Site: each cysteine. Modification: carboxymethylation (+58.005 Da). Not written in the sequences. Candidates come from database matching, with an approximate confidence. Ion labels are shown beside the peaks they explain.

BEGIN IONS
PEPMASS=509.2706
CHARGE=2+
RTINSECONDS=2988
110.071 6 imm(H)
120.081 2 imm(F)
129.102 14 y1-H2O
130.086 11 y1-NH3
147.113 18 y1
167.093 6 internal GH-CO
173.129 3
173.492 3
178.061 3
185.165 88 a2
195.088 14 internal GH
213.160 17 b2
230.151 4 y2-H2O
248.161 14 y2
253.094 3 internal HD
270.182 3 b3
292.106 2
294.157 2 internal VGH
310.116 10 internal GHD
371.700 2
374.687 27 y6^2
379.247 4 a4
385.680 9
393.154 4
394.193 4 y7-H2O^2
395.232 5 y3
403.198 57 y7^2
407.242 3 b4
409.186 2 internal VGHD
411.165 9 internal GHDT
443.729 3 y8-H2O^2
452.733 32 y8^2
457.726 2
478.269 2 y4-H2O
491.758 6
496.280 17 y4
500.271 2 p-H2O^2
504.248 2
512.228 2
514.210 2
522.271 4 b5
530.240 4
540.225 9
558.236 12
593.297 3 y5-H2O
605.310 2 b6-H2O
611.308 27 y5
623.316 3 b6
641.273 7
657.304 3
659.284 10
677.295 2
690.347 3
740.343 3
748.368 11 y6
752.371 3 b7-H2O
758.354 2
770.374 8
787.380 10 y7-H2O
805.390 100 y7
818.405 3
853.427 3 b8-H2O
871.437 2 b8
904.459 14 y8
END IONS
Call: LVGHDTFTK (0.99)
Modifications: none
Theoretical neutral mass: 1016.5291 Da
Matched intensity: 84%
Neutral mass: 1016.527 Da
Cleavage: one end was not made by the enzyme
Order not shown by the fragments: none

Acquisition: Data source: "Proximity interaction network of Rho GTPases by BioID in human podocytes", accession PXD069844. Biological source: Homo sapiens. The sample: material: immortalized podocytes, streptavidin pulldown; treatment: BioID bait Cdc42; genotype: wild type. The protease here was trypsin. Data acquired on Orbitrap Fusion.